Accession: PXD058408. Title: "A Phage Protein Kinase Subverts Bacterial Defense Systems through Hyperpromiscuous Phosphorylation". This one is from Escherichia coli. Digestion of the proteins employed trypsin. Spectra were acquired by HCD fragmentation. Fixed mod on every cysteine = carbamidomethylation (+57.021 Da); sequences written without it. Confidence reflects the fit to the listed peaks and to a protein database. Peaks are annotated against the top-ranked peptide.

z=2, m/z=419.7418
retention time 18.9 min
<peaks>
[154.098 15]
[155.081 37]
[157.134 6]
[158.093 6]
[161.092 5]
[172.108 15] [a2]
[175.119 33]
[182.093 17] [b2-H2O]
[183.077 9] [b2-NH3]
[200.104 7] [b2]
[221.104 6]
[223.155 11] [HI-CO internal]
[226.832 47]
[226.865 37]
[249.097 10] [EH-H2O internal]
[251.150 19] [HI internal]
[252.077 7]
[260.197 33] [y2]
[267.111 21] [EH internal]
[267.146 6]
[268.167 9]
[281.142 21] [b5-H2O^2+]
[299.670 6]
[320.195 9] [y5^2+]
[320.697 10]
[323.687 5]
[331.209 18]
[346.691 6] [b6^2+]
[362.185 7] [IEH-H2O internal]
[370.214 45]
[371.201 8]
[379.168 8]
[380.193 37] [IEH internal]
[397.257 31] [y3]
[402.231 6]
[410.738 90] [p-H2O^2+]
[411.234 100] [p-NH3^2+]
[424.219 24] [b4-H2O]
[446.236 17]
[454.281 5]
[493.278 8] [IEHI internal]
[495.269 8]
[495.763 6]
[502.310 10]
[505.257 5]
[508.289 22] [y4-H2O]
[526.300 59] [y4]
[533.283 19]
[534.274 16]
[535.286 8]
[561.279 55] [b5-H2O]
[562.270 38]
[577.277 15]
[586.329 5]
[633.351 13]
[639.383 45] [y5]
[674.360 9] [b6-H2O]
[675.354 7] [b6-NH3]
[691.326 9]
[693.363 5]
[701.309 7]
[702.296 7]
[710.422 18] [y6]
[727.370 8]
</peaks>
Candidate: QAIEHIK - high
Elemental formula: C37H63N11O11
Calculated mass: 837.4709 Da
Intensity explained: 57%
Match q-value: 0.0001
Taxon: Escherichia coli
Precursor neutral mass: 837.469 Da
Residues whose order the peaks leave open: none